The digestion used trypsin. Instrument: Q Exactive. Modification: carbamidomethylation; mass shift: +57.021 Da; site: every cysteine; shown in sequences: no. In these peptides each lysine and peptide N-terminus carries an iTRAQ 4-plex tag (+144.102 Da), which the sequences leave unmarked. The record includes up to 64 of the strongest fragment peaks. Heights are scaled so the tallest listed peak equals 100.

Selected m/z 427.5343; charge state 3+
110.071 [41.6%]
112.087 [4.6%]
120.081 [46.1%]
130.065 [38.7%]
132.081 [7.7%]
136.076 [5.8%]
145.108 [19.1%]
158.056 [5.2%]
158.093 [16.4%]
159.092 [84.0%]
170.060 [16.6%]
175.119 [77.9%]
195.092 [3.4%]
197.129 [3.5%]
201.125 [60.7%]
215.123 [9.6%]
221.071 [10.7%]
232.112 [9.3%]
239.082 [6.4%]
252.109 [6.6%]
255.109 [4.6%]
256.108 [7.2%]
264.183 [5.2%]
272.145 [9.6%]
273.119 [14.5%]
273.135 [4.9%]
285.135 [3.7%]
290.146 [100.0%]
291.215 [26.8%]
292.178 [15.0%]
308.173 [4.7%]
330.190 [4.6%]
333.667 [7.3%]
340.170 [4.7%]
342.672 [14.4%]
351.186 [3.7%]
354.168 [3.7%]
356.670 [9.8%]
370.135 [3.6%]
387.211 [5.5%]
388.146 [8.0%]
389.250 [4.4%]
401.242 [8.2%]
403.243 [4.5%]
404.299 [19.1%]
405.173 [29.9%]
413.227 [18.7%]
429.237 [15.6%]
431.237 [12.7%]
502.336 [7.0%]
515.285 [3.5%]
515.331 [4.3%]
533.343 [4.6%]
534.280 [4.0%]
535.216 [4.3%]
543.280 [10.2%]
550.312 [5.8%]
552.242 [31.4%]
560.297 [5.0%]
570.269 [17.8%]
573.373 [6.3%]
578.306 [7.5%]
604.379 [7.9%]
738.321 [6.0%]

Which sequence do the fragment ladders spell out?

The neutral mass of the precursor (m/z 427.5343, 3+) is 1279.581 Da.

y-ion series, C-terminus onward, starting at 19.018 (water plus a proton):
y1 175.119: +156.101 = R
y2 290.146: +115.027 = D
y3 405.173: +115.027 = D
y4 552.242: +147.069 = F
y5 738.321: +186.079 = W
From the final y ion to the whole peptide (MH+): 542.27 = a gap of unknown composition

b-ion ladder, read starting at the N-terminus, from a single proton (1.007):
b1 292.178: +291.171 = F with the terminal +144.10
b2 429.237: +137.059 = H
b3 543.280: +114.043 = N

The peptide that matches is FHNWFDDR, with a calculated mass of 1279.586 Da.

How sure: high
Assignments: 110.071 -> imm(H); 112.087 -> imm(R-NH3); 120.081 -> imm(F); 145.108 -> cleaved tag; 158.093 -> y1-NH3; 159.092 -> imm(W); 175.119 -> y1; 215.123 -> b2++; 252.109 -> internal-HN; 264.183 -> a1; 272.145 -> b3++; 273.119 -> y2-NH3; 290.146 -> y2; 292.178 -> b1; 356.670 -> b4-NH3++; 388.146 -> y3-NH3; 401.242 -> a2; 405.173 -> y3; 429.237 -> b2; 515.285 -> a3; 535.216 -> y4-NH3; 543.280 -> b3; 552.242 -> y4; 738.321 -> y5